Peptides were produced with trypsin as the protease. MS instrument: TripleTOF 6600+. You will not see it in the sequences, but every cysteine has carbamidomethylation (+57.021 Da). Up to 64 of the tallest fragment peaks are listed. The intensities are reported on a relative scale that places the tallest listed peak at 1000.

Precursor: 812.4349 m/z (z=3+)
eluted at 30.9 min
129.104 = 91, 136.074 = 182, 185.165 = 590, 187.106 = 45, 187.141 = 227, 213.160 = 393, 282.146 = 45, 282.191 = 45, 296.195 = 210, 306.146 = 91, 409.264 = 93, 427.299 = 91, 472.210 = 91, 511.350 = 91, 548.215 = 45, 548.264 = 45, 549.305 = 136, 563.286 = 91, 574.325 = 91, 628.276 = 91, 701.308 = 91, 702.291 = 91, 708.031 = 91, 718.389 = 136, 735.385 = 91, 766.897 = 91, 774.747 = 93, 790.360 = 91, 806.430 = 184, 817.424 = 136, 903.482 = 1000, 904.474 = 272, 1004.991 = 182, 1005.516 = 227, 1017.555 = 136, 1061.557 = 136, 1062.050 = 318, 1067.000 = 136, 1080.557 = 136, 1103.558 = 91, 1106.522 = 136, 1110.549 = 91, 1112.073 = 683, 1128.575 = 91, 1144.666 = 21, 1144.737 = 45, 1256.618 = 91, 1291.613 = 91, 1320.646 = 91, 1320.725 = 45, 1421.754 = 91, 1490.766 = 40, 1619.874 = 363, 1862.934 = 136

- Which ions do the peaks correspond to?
  549.305: y4, 735.385: y5, 806.430: y6, 903.482: y7, 1144.666: y9, 1421.754: y11, 1619.874: y13, 1004.991: y16²⁺, 1061.557: y17²⁺, 708.031: y17³⁺, 1112.073: y18²⁺, 213.160: b2, 427.299: b4, 574.325: b5, 1128.575: b10, 1291.613: b11, 766.897: b13²⁺, 1103.558: y18-NH3²⁺, 296.195: b3-H2O, 1110.549: b10-H2O, 185.165: a2, 136.074: imm. Y, 1062.050: y17²⁺+i

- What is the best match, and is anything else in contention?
  IVTIM(ox)QNPTNYKIPAWFLNR
Assignment confidence: confident, 99%